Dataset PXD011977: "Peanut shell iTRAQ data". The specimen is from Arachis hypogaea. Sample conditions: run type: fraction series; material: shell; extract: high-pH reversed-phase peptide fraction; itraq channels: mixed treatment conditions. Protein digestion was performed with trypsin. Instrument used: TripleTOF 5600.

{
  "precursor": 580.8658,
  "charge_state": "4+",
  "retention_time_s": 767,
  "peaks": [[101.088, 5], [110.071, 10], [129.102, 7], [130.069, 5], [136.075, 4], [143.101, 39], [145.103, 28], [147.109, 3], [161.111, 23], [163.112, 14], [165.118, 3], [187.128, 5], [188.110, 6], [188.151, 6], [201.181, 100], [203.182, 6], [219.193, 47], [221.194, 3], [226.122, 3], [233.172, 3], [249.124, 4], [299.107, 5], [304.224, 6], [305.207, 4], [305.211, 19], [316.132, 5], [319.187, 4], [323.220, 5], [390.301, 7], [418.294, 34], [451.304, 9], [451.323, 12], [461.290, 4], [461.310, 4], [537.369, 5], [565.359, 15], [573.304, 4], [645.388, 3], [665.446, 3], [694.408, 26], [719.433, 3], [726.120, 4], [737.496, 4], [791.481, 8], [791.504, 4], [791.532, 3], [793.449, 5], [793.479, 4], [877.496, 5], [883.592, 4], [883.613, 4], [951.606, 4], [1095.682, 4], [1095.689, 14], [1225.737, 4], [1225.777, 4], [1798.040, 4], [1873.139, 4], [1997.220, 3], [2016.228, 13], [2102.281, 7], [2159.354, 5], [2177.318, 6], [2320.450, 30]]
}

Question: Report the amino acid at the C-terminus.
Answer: Lysine [K].

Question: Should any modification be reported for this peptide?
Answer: Yes. Mods: an iTRAQ 8-plex tag on the N-terminus, an iTRAQ 8-plex tag on K5, an iTRAQ 8-plex tag on K8 and an iTRAQ 8-plex tag on K9.

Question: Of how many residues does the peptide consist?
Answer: It has 9 residues.

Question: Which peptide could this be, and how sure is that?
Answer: [+304.2054]-LFEVK[+304.2054]PDK[+304.2054]K[+304.2054] (confidence 99%)

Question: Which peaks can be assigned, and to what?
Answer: {"tag ion": 305.211, "a1": 390.301, "b1": 418.294, "y1": 451.323, "a2": 537.369, "b2": 565.359, "b3": 694.408, "b7²⁺": 719.433, "b4": 793.479, "y2": 883.613, "y4": 1095.689, "b5": 1225.777}

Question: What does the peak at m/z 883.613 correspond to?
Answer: At m/z 883.613 the ion is y2, which denotes the last 2 residues (KK), charge 1+.

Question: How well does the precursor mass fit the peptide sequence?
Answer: The error is -11.2 ppm, given a calculated m/z of 580.8723.